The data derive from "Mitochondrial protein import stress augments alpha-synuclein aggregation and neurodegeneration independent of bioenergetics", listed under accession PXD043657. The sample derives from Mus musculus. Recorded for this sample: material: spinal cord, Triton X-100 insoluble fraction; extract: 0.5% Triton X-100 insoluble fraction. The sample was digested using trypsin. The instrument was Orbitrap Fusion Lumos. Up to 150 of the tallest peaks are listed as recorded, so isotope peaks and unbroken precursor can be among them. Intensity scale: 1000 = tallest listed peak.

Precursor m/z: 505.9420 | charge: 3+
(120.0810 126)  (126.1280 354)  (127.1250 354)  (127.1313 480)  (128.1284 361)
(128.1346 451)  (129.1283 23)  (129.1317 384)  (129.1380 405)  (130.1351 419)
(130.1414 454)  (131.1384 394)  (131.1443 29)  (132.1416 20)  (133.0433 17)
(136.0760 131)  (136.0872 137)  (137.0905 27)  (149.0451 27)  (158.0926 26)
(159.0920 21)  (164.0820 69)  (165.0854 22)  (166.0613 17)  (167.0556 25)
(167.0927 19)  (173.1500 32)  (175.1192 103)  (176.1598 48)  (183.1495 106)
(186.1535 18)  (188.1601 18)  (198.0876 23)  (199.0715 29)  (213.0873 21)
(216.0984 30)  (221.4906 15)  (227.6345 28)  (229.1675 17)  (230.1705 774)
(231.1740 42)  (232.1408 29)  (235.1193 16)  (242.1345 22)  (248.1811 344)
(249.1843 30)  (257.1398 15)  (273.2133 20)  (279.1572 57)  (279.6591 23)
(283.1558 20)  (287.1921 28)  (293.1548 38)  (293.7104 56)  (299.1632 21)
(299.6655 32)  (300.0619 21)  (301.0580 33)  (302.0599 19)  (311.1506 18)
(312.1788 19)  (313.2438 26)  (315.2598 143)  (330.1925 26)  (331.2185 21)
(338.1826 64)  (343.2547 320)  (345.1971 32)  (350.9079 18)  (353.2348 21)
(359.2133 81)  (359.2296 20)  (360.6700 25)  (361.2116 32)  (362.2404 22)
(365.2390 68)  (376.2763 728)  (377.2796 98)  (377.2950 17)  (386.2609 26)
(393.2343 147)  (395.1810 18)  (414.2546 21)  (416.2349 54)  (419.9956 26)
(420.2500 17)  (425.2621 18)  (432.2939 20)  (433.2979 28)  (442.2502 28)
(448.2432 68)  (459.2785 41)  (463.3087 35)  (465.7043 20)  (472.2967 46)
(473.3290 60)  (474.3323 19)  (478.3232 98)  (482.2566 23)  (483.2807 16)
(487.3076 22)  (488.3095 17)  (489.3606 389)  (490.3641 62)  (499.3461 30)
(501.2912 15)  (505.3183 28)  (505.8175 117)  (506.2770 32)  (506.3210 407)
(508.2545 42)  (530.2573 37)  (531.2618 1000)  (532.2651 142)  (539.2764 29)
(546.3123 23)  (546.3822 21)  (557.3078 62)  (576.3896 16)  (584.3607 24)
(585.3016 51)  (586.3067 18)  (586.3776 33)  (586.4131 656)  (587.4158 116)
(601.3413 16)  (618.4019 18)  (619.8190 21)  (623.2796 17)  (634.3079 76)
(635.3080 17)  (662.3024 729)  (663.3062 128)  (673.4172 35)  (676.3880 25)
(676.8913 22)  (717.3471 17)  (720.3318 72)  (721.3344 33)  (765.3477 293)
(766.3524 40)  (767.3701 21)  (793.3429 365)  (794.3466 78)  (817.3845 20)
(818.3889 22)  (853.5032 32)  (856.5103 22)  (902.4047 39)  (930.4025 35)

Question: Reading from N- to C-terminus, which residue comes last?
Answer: K, that is, lysine.

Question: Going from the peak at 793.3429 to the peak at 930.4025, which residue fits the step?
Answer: The match is histidine (H): gap 137.0596, residue mass 137.0589.

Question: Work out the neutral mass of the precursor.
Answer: (m/z − 1.00728) × 3 = 1514.804 Da.

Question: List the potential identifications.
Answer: [+229.1629]-GEDMMHPLK[+229.1629] (99%)

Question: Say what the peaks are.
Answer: 126.13 is reporter ion | 127.13 is reporter ion | 127.13 is reporter ion | 128.13 is reporter ion | 128.13 is reporter ion | 129.13 is reporter ion | 129.13 is reporter ion | 129.14 is reporter ion | 130.14 is reporter ion | 130.14 is reporter ion | 131.14 is reporter ion | 131.14 is reporter ion | 132.14 is reporter ion+i | 230.17 is whole tag | 231.17 is whole tag+i | 235.12 is HP internal | 287.19 is b1 | 293.71 is y3²⁺ | 362.24 is y4²⁺ | 376.28 is y1 | 377.28 is y1+i | 416.23 is b2 | 465.70 is b6²⁺ | 489.36 is y2 | 490.36 is y2+i | 531.26 is b3 | 532.27 is b3+i | 586.41 is y3 | 587.42 is y3+i | 634.31 is a4 | 635.31 is a4+i | 662.30 is b4 | 663.31 is b4+i | 765.35 is a5 | 766.35 is a5+i | 793.34 is b5 | 794.35 is b5+i | 902.40 is a6 | 930.40 is b6

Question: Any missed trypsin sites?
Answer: No.

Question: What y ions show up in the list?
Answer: y1, y2, y3 and y4.

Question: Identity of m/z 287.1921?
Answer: Peak at m/z 287.1921, assigned b1: the first residue (G), charge 1+.

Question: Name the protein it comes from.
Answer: DnaJ homolog subfamily A member 2 (Dnaja2, Q9QYJ0), residues 113 to 121.